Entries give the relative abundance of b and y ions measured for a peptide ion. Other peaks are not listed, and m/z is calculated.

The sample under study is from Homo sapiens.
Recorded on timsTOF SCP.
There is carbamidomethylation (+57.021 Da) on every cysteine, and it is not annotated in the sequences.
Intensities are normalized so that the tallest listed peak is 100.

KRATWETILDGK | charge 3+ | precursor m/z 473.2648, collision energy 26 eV
- 319.161 (61) <y3>
- 323.692 (100) <y6^2>
- 356.240 (31) <b3>
- 432.245 (46) <y4>
- 437.233 (67) <b7^2>
- 545.329 (28) <y5>
- 607.830 (51) <b10^2>
- 646.377 (40) <y6>
- 772.410 (48) <b6>
- 986.542 (44) <b8>

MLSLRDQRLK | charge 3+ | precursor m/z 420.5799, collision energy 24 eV
- 245.132 (61) <b2>
- 260.197 (100) <y2>
- 508.304 (97) <y8^2>
- 544.357 (58) <y4>
- 564.846 (84) <y9^2>
- 659.383 (96) <y5>
- 844.435 (45) <b7>

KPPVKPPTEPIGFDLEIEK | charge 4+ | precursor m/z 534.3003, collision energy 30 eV
- 276.155 (57) <y2>
- 372.742 (4) <b7^2>
- 389.239 (37) <y3>
- 423.266 (65) <b8^2>
- 487.787 (79) <b9^2>
- 518.282 (31) <y4>
- 536.313 (100) <b10^2>
- 550.371 (42) <b5>
- 580.814 (48) <y10^2>
- 592.856 (64) <b11^2>
- 621.366 (44) <b12^2>
- 631.366 (42) <y5>
- 746.393 (22) <y6>
- 752.414 (50) <b14^2>
- 893.461 (37) <y7>
- 950.483 (29) <y8>
- 974.567 (16) <b9>

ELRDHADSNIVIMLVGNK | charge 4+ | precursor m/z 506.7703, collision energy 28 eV
- 318.177 (32) <y3>
- 326.164 (58) <b5^2>
- 361.683 (29) <b6^2>
- 417.246 (25) <y4>
- 419.196 (33) <b7^2>
- 462.712 (27) <b8^2>
- 514.262 (25) <b4>
- 519.734 (75) <b9^2>
- 530.330 (100) <y5>
- 576.276 (42) <b10^2>
- 625.810 (26) <b11^2>
- 651.321 (20) <b5>
- 651.858 (39) <y12^2>
- 661.370 (57) <y6>
- 682.352 (29) <b12^2>
- 722.358 (18) <b6>
- 747.872 (26) <b13^2>
- 774.454 (25) <y7>
- 837.385 (36) <b7>
- 1038.460 (18) <b9>

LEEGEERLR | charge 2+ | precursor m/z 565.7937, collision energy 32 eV
- 288.203 (93) <y2>
- 429.198 (100) <b4>
- 444.304 (59) <y3>
- 573.347 (70) <y4>
- 702.389 (69) <y5>
- 843.384 (92) <b7>
- 888.453 (18) <y7>
- 956.468 (50) <b8>
- 1017.496 (47) <y8>